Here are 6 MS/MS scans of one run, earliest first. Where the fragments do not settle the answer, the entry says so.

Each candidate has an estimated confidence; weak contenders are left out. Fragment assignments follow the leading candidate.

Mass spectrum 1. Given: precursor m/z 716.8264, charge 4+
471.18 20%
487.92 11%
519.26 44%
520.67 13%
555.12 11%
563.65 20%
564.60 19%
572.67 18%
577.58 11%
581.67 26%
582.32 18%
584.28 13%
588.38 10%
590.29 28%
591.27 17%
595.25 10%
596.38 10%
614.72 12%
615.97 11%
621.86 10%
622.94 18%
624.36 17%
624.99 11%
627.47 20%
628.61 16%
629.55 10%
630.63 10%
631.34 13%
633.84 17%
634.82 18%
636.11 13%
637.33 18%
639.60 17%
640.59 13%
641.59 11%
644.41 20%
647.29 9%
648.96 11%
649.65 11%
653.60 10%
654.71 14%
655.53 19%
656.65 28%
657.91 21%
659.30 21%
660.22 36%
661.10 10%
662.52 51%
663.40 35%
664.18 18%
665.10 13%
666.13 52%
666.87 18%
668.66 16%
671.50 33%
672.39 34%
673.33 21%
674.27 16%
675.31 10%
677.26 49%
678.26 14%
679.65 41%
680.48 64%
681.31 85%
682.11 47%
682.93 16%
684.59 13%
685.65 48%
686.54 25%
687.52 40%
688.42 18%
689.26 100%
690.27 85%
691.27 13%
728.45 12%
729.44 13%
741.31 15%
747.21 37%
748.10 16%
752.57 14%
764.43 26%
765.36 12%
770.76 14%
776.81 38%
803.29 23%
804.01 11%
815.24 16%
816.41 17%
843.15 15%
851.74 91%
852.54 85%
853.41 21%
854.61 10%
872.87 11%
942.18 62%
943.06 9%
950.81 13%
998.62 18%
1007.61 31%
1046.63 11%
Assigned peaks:
- 519.26: y4
- 590.29: y5 +A
- 677.26: y6 +S
- 764.43: y7 +S
- 584.28: b5
- 747.21: b12^2
- 1007.61: b17^2
- 678.26: y6 M+1
- 765.36: y7 M+1
Candidate: LREQGTES(ph)RSST(ph)PLPTISSSAENTR
How sure: speculative
Other candidates: LREQGTES(ph)RSSTPLPT(ph)ISSSAENTR - speculative; LREQGTES(ph)RSS(ph)TPLPTISSSAENTR - speculative; LREQGT(ph)ESRSST(ph)PLPTISSSAENTR - speculative
Positional isomers that this scan does not fully resolve.

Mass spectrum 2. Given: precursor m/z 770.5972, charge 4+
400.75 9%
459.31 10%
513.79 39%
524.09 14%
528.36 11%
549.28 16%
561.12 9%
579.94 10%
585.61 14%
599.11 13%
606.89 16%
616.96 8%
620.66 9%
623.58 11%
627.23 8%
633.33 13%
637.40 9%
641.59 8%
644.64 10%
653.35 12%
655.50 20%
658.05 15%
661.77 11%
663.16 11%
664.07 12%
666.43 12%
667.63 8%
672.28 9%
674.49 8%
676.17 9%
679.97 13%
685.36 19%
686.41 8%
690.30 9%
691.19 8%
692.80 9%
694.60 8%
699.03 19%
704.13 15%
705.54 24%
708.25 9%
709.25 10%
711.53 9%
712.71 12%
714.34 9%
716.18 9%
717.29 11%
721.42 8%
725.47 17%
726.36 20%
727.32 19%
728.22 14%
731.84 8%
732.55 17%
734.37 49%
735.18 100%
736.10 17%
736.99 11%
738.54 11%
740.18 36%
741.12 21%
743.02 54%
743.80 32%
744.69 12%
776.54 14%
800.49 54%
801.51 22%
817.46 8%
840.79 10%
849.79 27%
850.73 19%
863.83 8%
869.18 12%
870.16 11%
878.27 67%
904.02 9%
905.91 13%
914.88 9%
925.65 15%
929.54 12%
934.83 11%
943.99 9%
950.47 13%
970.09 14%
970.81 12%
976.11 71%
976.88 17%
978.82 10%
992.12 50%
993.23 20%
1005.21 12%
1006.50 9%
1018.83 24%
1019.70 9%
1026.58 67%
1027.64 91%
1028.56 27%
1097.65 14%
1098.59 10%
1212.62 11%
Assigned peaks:
- 459.31: y4
- 800.49: y7 +PED
- 929.54: y8 +E
- 1026.58: y9 +P
- 513.79: y9^2
- 1097.65: y10 +A
- 1212.62: y11 +D
- 976.11: y25^3
- 633.33: b6
- 735.18: b12^2
- 878.27: b15^2 +TQG
- 992.12: b17^2 +LD
- 1027.64: b18^2 +A
- 801.51: y7 M+1
- 1098.59: y10 M+1
Candidate: GPPDHEEHLY(ph)VNTQGLDAPEPEDSPKK
How sure: good
Other candidates: none close
Cleavages seen: 10 of 26
Order not fixed by the main ion series: G1-P2, P3-E6, E7-N12, T13-G15, P21-D23, S24-K27

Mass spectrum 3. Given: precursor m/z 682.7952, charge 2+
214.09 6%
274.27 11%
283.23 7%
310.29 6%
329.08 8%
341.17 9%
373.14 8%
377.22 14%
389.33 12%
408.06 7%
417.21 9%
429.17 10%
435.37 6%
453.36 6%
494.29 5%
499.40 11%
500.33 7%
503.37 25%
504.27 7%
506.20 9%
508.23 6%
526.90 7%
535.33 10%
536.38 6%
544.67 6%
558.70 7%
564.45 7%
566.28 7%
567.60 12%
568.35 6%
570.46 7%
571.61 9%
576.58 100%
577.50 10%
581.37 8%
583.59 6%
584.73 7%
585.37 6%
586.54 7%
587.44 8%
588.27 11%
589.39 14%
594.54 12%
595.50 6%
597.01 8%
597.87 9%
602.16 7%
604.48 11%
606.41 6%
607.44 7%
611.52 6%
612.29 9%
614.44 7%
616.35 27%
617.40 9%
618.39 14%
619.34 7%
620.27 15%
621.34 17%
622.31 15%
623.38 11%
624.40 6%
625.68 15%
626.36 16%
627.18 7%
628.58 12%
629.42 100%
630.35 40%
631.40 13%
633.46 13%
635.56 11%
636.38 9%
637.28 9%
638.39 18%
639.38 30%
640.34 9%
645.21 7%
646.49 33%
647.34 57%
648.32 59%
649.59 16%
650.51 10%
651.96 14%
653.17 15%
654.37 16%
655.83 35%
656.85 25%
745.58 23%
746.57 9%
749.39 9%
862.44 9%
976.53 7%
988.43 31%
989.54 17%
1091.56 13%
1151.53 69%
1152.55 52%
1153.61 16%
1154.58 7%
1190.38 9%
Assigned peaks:
- 274.27: y2 +VR
- 389.33: y3 +D
- 503.37: y4 +N
- 616.35: y5 +L
- 745.58: y6 +E
- 988.43: y7 +Y(ph)
- 1151.53: y8 +Y
- 576.58: y8^2
- 214.09: b2 +NV
- 377.22: b3 +Y
- 620.27: b4 +Y(ph)
- 749.39: b5 +E
- 862.44: b6 +L
- 976.53: b7 +N
- 1091.56: b8 +D
- 1190.38: b9 +V
- 602.16: b4-H2O
- 504.27: y4 M+1
- 617.40: y5 M+1
- 746.57: y6 M+1
- 989.54: y7 M+1
- 1152.55: y8 M+1
Candidate: NVYY(ph)ELNDVR
How sure: firm
Other candidates: none close
Cleavages seen: 8 of 9
Order not fixed by the main ion series: N1-V2

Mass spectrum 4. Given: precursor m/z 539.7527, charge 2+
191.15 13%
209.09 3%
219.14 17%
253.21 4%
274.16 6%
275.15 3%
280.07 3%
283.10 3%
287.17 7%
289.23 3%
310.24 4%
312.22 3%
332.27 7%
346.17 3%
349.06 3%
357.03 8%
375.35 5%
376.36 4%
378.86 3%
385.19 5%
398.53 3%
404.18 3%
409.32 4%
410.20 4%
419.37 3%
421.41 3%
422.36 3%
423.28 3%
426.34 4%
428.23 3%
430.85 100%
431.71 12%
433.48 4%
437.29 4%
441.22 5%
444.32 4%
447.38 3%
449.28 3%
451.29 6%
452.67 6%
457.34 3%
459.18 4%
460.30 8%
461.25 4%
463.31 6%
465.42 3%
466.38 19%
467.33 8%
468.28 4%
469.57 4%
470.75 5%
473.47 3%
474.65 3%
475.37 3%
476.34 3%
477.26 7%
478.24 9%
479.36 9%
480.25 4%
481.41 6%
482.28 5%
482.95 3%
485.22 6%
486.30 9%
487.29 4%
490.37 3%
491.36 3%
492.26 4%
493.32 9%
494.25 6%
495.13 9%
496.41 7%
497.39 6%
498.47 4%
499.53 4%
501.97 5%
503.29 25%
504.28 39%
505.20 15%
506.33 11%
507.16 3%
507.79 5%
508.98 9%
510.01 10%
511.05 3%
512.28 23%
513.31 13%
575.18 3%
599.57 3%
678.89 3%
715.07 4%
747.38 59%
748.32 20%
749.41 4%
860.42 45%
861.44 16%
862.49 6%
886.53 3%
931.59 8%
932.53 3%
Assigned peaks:
- 274.16: y2 +VR
- 375.35: y3 +T
- 504.28: y4 +E
- 747.38: y5 +Y(ph)
- 860.42: y6 +I
- 430.85: y6^2
- 466.38: y7^2 +A
- 219.14: b2 +FA
- 332.27: b3 +I
- 575.18: b4 +Y(ph)
- 486.30: y4-H2O
- 191.15: a2
- 505.20: y4 M+1
- 748.32: y5 M+1
- 861.44: y6 M+1
Candidate: FAIY(ph)ETVR
How sure: firm
Other candidates: none close
Cleavages seen: 6 of 7
Order not fixed by the main ion series: V7-R8

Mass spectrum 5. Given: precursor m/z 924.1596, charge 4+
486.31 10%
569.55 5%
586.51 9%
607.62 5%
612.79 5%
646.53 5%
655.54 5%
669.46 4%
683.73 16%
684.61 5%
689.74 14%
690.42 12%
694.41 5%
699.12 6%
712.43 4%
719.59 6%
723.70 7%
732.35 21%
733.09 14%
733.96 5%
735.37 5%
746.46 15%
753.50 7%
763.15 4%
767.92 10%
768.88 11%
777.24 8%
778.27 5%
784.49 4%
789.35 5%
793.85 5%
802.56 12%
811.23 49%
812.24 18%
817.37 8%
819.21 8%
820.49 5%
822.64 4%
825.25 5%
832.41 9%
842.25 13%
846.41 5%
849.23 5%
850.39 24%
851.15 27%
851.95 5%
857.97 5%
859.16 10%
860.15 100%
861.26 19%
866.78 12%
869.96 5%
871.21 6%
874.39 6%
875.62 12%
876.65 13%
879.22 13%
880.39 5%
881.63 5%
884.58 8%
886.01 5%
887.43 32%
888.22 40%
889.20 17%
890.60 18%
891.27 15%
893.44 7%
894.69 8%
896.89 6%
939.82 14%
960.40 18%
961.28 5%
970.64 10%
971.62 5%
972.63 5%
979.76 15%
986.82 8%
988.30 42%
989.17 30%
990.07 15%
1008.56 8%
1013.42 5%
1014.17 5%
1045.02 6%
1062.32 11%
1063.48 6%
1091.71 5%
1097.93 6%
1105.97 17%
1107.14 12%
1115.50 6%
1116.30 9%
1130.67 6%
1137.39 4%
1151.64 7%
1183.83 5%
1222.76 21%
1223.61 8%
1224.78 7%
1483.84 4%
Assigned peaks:
- 586.51: y6
- 875.62: y9 +GAC[+58.0055]
- 733.09: y16^2
- 860.15: y19^2 +PSA
- 960.40: y21^2 +AE
- 1062.32: y23^2 +FG
- 1105.97: y24^2 +S
- 1222.76: b12
- 888.22: b18^2
- 988.30: b20^2 +AE
- 1115.50: b23^2 +PSA
- 1013.42: y23-H3PO4^2
- 1223.61: b12 M+1
Candidate: [+42.0106]-AEPSAATQSHSISSSSFGAEPSAPGGGGS[+79.9663]PGAC[+58.0055]PALGTK
How sure: good
Other candidates: none close

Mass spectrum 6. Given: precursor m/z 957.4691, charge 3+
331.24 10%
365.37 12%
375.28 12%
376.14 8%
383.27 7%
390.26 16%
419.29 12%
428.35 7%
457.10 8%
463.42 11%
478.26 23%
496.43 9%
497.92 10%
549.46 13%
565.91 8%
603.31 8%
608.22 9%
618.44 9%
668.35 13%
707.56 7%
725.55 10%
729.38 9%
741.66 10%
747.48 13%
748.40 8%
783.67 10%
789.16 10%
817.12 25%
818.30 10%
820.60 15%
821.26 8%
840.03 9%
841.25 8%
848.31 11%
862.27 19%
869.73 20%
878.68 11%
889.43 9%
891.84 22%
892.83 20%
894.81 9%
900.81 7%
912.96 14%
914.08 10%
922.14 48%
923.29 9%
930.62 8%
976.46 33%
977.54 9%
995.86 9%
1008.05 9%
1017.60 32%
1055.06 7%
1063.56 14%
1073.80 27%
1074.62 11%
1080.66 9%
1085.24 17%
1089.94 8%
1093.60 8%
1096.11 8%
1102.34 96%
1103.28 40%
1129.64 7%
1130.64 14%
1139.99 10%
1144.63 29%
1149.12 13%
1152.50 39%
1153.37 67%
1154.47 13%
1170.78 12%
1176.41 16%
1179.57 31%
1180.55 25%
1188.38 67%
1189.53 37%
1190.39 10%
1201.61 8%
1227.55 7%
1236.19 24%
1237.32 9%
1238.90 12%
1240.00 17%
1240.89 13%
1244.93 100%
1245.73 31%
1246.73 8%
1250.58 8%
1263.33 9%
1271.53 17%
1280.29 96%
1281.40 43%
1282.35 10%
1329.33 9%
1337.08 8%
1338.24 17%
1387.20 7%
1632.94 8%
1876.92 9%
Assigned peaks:
- 390.26: y2 +Y(ph)K
- 618.44: y4 +DI
- 747.48: y5 +E
- 862.27: y6 +D
- 976.46: y7 +N
- 1176.41: y9 +SI
- 817.12: y13^2
- 1102.34: y18^2
- 1152.50: y19^2 +T
- 1188.38: y20^2 +A
- 1244.93: y21^2 +L
- 1280.29: y22^2 +A
- 1337.08: y23^2 +I
- 383.27: b4
- 496.43: b5 +L
- 725.55: b8 +ATG
- 497.92: b10^2 +IR
- 1238.90: b12 +PF
- 783.67: b15^2 +PTE
- 478.26: b5-H2O
- 707.56: b8-H2O
- 668.35: b7 or b13^2
- 891.84: b17^2 or y23^3
- 1876.92: y15 or b18-H2O
- 748.40: y5 M+1
- 977.54: y7 M+1
Candidate: TPIALATGIRPFPTEESINDEDIY(ph)K
How sure: firm
Other candidates: none close
Cleavages seen: 16 of 24
Order not fixed by the main ion series: T1-P2, I9-R10, P11-F12, P13-E15, S17-I18, D22-I23, Y24-K25

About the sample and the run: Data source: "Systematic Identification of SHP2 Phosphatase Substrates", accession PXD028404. The sample is from Homo sapiens. The study identifies direct substrates of the tyrosine phosphatase SHP2 (PTPN11) by combining three phosphoproteomic experiments in SHP2-knockout HEK293 cells re-expressing wild-type or substrate-trapping (C459S/D425A) SHP2 after EGF stimulation. The experiments are pull-down of the trapping mutant complex, global phosphotyrosine profiling, and an in vitro dephosphorylation assay of vanadate-released trapped substrates. DOK1 pull-downs were used for validation. EGF-stimulated HEK293 cells; tryptic digestion; phosphopeptides enriched by PolyMAC after immunoprecipitation, or by PT66 pY antibody plus PolyMAC for global analysis; LC-MS/MS on LTQ Orbitrap Velos; Proteome Discoverer 2.2. Recorded for this sample: strain: HEK293 SHP2 knockout; material: cells; genotype: SHP2 C459S/D425A substrate-trapping mutant; treatment: EGF; extract: global, PT66 phosphotyrosine antibody and PolyMAC enrichment. Protease for the digest: trypsin. The spectra come from LTQ Orbitrap Velos, and fragmentation was by CID. Fragment masses are of low resolution, good to about 0.5 m/z.